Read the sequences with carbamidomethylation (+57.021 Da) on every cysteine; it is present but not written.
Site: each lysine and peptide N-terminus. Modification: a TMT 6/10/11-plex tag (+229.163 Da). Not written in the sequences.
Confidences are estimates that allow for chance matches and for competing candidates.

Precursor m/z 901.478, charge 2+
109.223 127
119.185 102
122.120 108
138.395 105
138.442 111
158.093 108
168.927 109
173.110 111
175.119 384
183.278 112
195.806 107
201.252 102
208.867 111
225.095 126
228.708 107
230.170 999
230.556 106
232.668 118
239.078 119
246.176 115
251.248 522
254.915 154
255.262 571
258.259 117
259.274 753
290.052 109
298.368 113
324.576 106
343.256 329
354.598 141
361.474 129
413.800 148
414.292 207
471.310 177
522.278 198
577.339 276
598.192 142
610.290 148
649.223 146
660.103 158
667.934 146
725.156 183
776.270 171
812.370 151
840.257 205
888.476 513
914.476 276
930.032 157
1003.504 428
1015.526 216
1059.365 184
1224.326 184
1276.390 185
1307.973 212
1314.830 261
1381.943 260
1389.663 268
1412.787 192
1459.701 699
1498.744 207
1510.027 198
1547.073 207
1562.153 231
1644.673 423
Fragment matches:
| m/z | ion |
|---|---|
| 158.093 | y1-NH3 |
| 175.119 | y1 |
| 230.170 | intact tag |
| 343.256 | b1 |
| 414.292 | b2 |
| 471.310 | b3 |
| 888.476 | y8 |
| 914.476 | b7 |
| 1003.504 | y9 |
| 1015.526 | b8 |
| 1459.701 | y14 |
Top hit: IAGVNDDTIGLEAER
Conf.: 99%
Not ruled out: none found
Modified residues: only the fixed ones; Elemental formula: C73[13C]4H129N20[15N]O28; Theoretical neutral mass: 1800.9420 Da; Matched intensity: 31%; Bonds covered: 7 of 14; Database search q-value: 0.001; Species: Mytilus galloprovincialis; Stretches of unproven order: V4-D6, I9-E14

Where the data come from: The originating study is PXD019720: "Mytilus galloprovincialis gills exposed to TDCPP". The origin of the sample is Mytilus galloprovincialis. Sample conditions: run type: fraction series; material: gills; mixed conditions: control, solvent control (acetone) and TDCPP 10 µg/L at 7 and 28 days; extract: high pH reversed-phase peptide fraction; fraction: fraction 1. Protein cleavage by trypsin. Instrument: LTQ Orbitrap Elite.